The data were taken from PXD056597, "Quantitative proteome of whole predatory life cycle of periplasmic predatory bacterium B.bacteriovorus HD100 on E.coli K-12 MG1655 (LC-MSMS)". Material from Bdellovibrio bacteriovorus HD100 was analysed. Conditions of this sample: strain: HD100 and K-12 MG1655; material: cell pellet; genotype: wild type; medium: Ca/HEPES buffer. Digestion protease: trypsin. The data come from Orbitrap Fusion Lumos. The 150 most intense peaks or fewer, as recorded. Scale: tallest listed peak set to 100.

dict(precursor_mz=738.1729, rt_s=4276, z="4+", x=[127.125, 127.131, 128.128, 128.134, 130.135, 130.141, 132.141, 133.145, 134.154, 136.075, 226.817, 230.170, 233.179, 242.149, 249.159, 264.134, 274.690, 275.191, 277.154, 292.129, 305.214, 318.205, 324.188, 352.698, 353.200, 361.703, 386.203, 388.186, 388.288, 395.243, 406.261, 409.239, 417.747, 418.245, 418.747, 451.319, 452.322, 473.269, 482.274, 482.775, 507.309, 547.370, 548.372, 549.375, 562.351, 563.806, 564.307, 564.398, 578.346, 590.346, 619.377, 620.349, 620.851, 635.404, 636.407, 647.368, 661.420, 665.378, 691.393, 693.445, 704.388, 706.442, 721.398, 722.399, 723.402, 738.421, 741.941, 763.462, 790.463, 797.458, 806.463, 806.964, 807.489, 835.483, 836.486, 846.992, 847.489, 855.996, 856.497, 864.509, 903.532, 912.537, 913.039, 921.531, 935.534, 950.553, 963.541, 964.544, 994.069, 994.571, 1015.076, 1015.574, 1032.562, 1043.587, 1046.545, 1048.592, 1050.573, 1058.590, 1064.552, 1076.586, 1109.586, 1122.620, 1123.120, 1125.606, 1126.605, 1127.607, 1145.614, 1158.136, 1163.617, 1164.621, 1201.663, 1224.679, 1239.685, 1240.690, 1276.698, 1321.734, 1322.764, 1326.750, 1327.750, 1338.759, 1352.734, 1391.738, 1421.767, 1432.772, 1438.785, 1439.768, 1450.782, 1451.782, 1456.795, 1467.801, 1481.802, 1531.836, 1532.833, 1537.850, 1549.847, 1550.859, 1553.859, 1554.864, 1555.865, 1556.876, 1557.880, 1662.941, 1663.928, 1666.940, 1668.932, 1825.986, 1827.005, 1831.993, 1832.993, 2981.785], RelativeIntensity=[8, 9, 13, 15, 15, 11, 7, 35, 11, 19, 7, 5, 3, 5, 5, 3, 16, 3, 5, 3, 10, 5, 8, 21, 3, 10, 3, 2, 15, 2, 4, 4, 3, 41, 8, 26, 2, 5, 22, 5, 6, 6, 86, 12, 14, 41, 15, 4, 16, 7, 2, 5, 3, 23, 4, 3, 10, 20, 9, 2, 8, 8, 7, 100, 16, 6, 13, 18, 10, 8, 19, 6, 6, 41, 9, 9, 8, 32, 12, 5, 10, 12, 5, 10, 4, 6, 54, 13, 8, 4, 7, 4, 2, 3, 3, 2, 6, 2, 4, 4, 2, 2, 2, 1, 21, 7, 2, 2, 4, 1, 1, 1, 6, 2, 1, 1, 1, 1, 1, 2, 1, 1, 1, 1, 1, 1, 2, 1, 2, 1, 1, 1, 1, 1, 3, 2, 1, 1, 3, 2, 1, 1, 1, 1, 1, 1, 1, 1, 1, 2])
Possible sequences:
1. [TMTpro]-TTASGLQYIVEK[TMTpro]EGTGASPK[TMTpro] 99%
Mods: a TMTpro tag on the N-terminus, a TMTpro tag on K12 and a TMTpro tag on K20
Elemental formula: C112[13C]21H220N26[15N]6O41
Monoisotopic mass: 2948.6640 Da
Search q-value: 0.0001
Organism: Bdellovibrio bacteriovorus
Observed mass: 2948.662 Da
Order not fixed by the main ion series: none
Assigned peaks: 127.125 = reporter, 127.131 = reporter, 128.128 = reporter, 128.134 = reporter, 130.135 = reporter, 130.141 = reporter, 132.141 = reporter, 133.145 = reporter, 134.154 = reporter, 136.075 = immonium Y, 242.149 = internal LQ, 249.159 = internal YI-CO, 264.134 = internal QY-CO, 274.690 = y2++, 275.191 = y2++ M+1, 277.154 = internal YI, 292.129 = internal QY, 305.214 = whole tag, 318.205 = y3++, 386.203 = internal SGLQ, 406.261 = b1, 451.319 = y1, 452.322 = y1 M+1, 507.309 = b2, 548.372 = y2, 549.375 = y2 M+1, 562.351 = internal EK[TMTpro], 578.346 = b3, 619.377 = internal K[TMTpro]EG, 635.404 = y3, 636.407 = y3 M+1, 647.368 = b4-H2O, 661.420 = internal VEK[TMTpro], 665.378 = b4, 691.393 = internal EK[TMTpro]E, 704.388 = b5-H2O, 706.442 = y4, 722.399 = b5, 723.402 = b5 M+1, 741.941 = y9++, 763.462 = y5, 790.463 = internal VEK[TMTpro]E, 797.458 = y10-H2O++, 806.463 = y10++, 806.964 = y10++ M+1, 807.489 = a6, 835.483 = b6, 836.486 = b6 M+1, 846.992 = y11-H2O++, 847.489 = y11-H2O++ M+1, 855.996 = y11++, 856.497 = y11++ M+1, 864.509 = y6, 912.537 = y12++, 913.039 = y12++ M+1, 921.531 = y7, 950.553 = b12++, 963.541 = b7, 964.544 = b7 M+1, 994.069 = y13++, 994.571 = y13++ M+1, 1015.076 = b13++, 1015.574 = b13++ M+1, 1032.562 = y8-H2O, 1043.587 = b14++, 1050.573 = y8, 1109.586 = b8-NH3, 1122.620 = b16++, 1123.120 = b16++ M+1, 1126.605 = b8, 1127.607 = b8 M+1, 1158.136 = b17++, 1201.663 = b18++, 1239.685 = b9, 1240.690 = b9 M+1, 1321.734 = b10-NH3, 1338.759 = b10, 1450.782 = b11-NH3, 1451.782 = b11-NH3 M+1, 1467.801 = b11